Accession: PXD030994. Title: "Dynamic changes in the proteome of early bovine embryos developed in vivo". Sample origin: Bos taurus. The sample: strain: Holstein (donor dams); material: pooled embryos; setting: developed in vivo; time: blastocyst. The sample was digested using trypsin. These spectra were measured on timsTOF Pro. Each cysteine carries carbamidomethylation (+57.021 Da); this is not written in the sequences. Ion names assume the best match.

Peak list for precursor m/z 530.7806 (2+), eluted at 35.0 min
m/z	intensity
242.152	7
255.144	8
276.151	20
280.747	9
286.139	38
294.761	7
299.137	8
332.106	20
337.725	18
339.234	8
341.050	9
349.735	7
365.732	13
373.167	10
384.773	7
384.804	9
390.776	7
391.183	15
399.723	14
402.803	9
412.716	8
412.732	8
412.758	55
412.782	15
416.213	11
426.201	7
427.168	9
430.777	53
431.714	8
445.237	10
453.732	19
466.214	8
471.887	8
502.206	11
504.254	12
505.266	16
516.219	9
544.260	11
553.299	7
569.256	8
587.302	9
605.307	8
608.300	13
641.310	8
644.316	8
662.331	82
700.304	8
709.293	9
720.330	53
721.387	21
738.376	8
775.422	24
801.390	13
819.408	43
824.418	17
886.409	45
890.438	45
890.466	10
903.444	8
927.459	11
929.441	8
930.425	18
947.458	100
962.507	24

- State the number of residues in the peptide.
  Number of residues: 10.

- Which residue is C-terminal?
  Lysine [K].

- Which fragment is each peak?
  276.151 y2+ | 286.139 b3+ | 373.167 y3-H2O+ | 391.183 y3+ | 504.254 y4+ | 587.302 y5-H2O+ | 605.307 y5+ | 644.316 y6-H2O+ | 662.331 y6+ | 775.422 y7+ | 890.438 y8+ | 929.441 y9-H2O+ | 930.425 y9-NH3+ | 947.458 y9+

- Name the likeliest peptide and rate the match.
  LGDLGTIDEK
Conf.: fairly high

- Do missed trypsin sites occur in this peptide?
  The peptide contains none.

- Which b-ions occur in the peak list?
  b3.

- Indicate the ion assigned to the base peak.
  The peak at m/z 947.458 belongs to y9+, i.e. the last 9 residues (GDLGTIDEK), charge 1+.

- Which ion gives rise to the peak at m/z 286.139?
  The peak at m/z 286.139 comes from b3+, that is, the first 3 residues (LGD), charge 1+.